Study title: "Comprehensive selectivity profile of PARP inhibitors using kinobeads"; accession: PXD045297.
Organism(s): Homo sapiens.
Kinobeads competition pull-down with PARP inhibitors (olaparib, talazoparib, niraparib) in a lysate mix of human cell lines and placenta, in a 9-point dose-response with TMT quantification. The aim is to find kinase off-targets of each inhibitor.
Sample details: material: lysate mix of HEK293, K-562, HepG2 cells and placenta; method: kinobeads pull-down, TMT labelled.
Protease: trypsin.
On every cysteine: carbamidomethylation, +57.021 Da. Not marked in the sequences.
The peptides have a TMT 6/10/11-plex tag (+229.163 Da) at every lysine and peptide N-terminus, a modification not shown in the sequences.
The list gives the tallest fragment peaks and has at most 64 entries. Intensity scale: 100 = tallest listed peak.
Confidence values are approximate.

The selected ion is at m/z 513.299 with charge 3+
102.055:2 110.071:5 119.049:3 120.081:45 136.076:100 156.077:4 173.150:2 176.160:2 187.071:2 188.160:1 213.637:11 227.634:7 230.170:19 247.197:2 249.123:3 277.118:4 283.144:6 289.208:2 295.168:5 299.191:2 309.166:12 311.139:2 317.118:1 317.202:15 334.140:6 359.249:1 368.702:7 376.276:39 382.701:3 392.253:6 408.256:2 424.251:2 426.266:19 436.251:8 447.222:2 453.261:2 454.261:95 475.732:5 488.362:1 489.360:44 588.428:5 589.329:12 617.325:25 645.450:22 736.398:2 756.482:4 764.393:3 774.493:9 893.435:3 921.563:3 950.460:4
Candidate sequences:
1) SHYFEGVLK | 0.99
Molecular formula: C67[13C]8H114N14[15N]2O18
Calculated monoisotopic mass: 1536.8706 Da
Explained intensity: 91%
Source protein: 5'-AMP-activated protein kinase subunit gamma-1 (PRKAG1, P54619)
Residues: 270-278
Observed mass: 1536.875 Da
Annotation: 102.055 imm E, 110.071 imm H, 120.081 imm F, 136.076 imm Y, 187.071 int(EG), 227.634 b(2)++, 230.170 intact tag, 249.123 int(FE-CO), 277.118 int(FE), 283.144 int(YF-CO), 289.208 a(1), 309.166 b(3)++, 311.139 int(YF), 317.202 b(1), 334.140 int(FEG), 359.249 y(1)-NH3, 376.276 y(1), 382.701 b(4)++, 426.266 a(2), 436.251 b(2)-H2O, 447.222 b(5)++, 454.261 b(2), 475.732 b(6)++, 489.360 y(2), 588.428 y(3), 589.329 a(3), 617.325 b(3), 645.450 y(4), 736.398 a(4), 756.482 y(5)-H2O, 764.393 b(4), 774.493 y(5), 893.435 b(5), 921.563 y(6), 950.460 b(6)